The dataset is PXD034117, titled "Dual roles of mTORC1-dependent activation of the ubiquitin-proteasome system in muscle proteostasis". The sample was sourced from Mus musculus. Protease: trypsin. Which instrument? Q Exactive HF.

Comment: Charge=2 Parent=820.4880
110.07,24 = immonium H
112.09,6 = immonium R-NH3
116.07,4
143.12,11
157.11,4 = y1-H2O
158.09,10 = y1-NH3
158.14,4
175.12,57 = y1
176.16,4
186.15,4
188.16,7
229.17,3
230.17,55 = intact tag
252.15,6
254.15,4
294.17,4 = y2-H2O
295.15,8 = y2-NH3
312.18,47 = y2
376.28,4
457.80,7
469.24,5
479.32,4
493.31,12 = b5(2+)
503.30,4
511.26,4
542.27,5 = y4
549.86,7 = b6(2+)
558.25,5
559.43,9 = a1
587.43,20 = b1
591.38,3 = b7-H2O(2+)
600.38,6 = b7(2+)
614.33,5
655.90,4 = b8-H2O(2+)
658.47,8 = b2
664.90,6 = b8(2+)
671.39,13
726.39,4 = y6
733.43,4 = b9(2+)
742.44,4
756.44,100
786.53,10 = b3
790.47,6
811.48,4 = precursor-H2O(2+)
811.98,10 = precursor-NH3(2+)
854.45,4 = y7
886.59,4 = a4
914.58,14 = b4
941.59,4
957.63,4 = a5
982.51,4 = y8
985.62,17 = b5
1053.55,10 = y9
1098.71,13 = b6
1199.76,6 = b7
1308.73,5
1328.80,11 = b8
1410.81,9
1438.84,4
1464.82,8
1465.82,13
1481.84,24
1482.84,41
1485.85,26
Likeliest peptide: [+229.1629]-K[+229.1629]AQQAITEHR (very strong, 99%)
Modified residues: a TMT 6/10/11-plex tag on the N-terminus and a TMT 6/10/11-plex tag on K1
Formula: C65[13C]8H124N20[15N]2O20
Calculated mass: 1638.9571 Da
Explained intensity: 55%
Cleavages seen: 9 of 9
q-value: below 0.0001
Protein: Small ribosomal subunit protein mS26 (Mrps26, Q80ZS3)
Residues: 94-103
Species: Mus musculus
Observed mass: 1638.961 Da
Stretches of unproven order: none